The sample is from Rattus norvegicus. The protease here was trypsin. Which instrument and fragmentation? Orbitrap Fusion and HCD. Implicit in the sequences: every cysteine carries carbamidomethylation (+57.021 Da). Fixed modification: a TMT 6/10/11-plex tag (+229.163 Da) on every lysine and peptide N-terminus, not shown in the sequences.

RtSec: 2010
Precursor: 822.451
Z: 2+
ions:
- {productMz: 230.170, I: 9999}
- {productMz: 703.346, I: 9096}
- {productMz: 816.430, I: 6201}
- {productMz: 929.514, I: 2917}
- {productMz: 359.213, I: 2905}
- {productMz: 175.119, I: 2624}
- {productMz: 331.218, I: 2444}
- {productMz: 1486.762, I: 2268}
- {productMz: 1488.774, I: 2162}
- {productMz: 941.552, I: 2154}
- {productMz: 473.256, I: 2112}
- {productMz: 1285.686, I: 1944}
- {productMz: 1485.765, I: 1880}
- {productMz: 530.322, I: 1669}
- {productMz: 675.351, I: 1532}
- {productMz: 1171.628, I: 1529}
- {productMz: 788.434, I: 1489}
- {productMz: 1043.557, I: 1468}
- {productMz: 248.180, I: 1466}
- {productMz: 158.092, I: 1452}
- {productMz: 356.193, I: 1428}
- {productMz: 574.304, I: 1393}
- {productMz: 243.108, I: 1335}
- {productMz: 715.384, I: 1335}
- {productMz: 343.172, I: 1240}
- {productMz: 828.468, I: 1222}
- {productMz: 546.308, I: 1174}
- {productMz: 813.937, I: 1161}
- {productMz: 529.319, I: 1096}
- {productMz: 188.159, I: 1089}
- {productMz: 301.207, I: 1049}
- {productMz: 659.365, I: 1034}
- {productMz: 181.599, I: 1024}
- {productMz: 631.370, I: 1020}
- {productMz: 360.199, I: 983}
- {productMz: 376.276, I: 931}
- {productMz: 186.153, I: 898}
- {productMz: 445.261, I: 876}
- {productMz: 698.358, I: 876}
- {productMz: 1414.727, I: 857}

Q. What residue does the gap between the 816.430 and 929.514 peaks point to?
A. gap=113.084; residue=leucine or isoleucine (L/I); residue mass=113.084

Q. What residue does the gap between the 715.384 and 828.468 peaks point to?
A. The gap is 113.084, which matches leucine or isoleucine (L/I), residue mass 113.084.

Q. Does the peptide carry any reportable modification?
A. No, nothing to report.

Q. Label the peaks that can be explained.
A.
* 230.170 = intact tag
* 703.346 = b4
* 816.430 = b5
* 929.514 = b6
* 359.213 = b1
* 175.119 = y1
* 331.218 = a1
* 941.552 = y8
* 473.256 = b2
* 1285.686 = y11
* 675.351 = a4
* 788.434 = a5
* 1043.557 = b7
* 158.092 = y1-NH3
* 356.193 = internal INQ
* 574.304 = b3
* 243.108 = internal NQ
* 715.384 = y6
* 343.172 = y3-NH3
* 828.468 = y7
* 546.308 = a3
* 813.937 = precursor-NH3²⁺
* 360.199 = y3
* 445.261 = a2
* 698.358 = y6-NH3

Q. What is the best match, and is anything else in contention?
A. {"ENTEIINQLQGR": 0.99}

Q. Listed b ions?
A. b1, b2, b3, b4, b5, b6 and b7.

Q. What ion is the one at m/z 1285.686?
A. It is y11 at m/z 1285.686: the last 11 residues (NTEIINQLQGR), charge 1+.